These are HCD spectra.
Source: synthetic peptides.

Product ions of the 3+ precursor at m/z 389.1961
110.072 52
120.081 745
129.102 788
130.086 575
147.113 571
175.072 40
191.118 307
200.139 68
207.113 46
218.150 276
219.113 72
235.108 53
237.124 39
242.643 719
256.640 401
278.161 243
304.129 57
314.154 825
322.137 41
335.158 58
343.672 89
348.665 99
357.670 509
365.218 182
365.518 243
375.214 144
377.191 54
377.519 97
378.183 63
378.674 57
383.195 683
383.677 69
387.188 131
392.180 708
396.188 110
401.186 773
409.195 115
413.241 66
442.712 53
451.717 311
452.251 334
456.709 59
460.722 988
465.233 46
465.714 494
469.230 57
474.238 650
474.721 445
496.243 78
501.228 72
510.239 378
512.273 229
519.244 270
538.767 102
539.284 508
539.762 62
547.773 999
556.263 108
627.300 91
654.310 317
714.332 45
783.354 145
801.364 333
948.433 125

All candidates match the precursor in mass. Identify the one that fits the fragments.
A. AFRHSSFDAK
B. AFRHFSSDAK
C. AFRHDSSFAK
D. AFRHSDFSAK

C = AFRHDSSFAK.

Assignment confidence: almost certain, 99%
Explained peaks: 110.07 Imm-H; 120.08 Imm-F; 129.10 y1-H2O; 130.09 y1-NH3; 147.11 y1; 175.07 int SS; 191.12 a2; 200.14 y2-H2O; 207.11 int SF-CO; 218.15 y2; 219.11 b2; 235.11 int SF; 256.64 b4^2+; 314.15 b5^2+; 348.67 b6-H2O^2+; 357.67 b6^2+; 365.22 y3; 365.52 y9^3+; 375.21 b3; 383.20 precursor-H2O^3+; 392.18 b7-H2O^2+; 396.19 y7^2+; 401.19 b7^2+; 409.20 int RHD; 452.25 y4; 465.23 y8-H2O^2+; 465.71 b8-H2O^2+; 474.24 y8^2+; 474.72 b8^2+; 501.23 b9-H2O^2+; 510.24 b9^2+; 512.27 b4; 538.77 y9-H2O^2+; 539.28 y5; 547.77 y9^2+; 556.26 int FRHD; 627.30 b5; 654.31 y6; 714.33 b6; 783.35 b7-H2O; 801.36 b7; 948.43 b8